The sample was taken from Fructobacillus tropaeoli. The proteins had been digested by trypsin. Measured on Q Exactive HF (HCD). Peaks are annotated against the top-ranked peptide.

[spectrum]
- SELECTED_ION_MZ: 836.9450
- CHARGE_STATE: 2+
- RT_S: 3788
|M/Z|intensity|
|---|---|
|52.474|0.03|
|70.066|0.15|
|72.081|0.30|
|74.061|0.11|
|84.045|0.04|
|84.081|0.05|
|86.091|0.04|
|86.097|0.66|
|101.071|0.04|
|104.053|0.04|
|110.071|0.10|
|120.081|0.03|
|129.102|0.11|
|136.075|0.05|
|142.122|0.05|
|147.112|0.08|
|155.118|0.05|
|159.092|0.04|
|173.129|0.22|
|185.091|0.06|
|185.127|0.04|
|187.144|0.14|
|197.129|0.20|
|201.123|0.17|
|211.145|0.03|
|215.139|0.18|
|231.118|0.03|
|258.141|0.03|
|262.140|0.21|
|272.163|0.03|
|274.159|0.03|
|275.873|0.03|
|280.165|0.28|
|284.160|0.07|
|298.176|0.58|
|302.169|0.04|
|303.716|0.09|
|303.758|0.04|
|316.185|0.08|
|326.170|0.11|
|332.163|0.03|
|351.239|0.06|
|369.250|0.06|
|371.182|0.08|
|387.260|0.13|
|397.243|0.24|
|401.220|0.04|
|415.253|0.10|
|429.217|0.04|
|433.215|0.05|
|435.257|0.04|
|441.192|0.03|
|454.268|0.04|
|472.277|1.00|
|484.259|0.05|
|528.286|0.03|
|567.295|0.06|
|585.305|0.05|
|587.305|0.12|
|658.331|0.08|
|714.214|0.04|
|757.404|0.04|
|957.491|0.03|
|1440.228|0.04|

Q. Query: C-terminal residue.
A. K = lysine.

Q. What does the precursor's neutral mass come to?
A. Mass (neutral) 1671.875 Da, computed as (m/z − 1.00728) × 2.

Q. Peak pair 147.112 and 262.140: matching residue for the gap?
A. Gap: 115.028 | Match: aspartate (D) | Residue mass: 115.027

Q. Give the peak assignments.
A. 147.112: y1 +K | 262.140: y2 +D | 472.277: y4 +PL | 587.305: y5 +D | 658.331: y6 +A | 757.404: y7 +V | 957.491: y9 +AE | 215.139: b2 +LT | 316.185: b3 +T | 415.253: b4 +V | 129.102: y1-H2O | 454.268: y4-H2O | 197.129: b2-H2O | 298.176: b3-H2O | 397.243: b4-H2O | 528.286: b5-H2O | 585.305: b6-H2O | 187.144: a2 | 387.260: a4 | 173.129: internal TV-CO | 185.127: internal IA | 201.123: internal TV | 211.145: internal PL | 231.118: internal VM | 284.160: internal TTV-H2O | 302.169: internal TTV | 326.170: internal DPL | 332.163: internal TVM | 401.220: internal VMGI | 70.066: immonium P | 72.081: immonium V | 74.061: immonium T | 84.045: immonium E-H2O | 84.081: immonium K-NH3 | 86.097: immonium L/I | 104.053: immonium M

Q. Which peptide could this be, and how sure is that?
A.
- LTTVMGIAEVADPLDK	99%